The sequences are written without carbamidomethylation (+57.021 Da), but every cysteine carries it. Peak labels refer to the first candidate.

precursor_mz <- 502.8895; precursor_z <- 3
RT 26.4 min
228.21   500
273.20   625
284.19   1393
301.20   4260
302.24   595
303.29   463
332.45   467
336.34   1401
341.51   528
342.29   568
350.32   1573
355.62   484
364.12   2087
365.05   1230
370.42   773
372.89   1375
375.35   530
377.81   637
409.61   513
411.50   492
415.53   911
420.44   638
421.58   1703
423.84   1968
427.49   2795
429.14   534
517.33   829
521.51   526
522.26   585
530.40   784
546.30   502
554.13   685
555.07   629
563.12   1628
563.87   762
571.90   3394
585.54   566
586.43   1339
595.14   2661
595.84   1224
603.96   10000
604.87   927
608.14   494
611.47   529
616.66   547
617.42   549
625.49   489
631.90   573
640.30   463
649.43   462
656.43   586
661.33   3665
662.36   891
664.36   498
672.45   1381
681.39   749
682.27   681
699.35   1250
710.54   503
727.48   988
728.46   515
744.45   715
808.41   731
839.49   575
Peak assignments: 517.33: y5, 661.33: y7, 808.41: y8, 530.40: y10++, 603.96: y11++, 301.20: b2, 699.35: b5, 350.32: b5++, 423.84: b6++, 273.20: a2, 662.36: y7 isotope
First choice: YHFNHM[+15.9949]GSANGQK (confidence 99%)
Modified residues: oxidation on M6
Theoretical neutral mass: 1505.6470 Da
Error: -0.2 ppm
Bonds covered: 5 of 12
Source protein: ABC transporter (B9G79_03690, A0A1Z3N5P5)
Precursor neutral mass: 1505.647 Da
Stretches of unproven order: Y1-H2, N4-H5, G7-S8, A9-K13

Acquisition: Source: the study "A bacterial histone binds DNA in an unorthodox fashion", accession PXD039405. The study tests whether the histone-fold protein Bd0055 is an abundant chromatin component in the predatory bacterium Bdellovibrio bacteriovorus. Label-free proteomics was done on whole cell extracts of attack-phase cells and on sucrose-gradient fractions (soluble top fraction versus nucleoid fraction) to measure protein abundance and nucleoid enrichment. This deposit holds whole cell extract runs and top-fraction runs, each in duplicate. The sample: organism: Bdellovibrio bacteriovorus; material: cells; extract: sucrose gradient top fraction (soluble cytosolic proteins); method: LTQ Orbitrap Velos, CID, 120 min stepped gradient. The protease used was trypsin. Fragmented using CID. Fragment masses are of low resolution, good to about 0.5 m/z.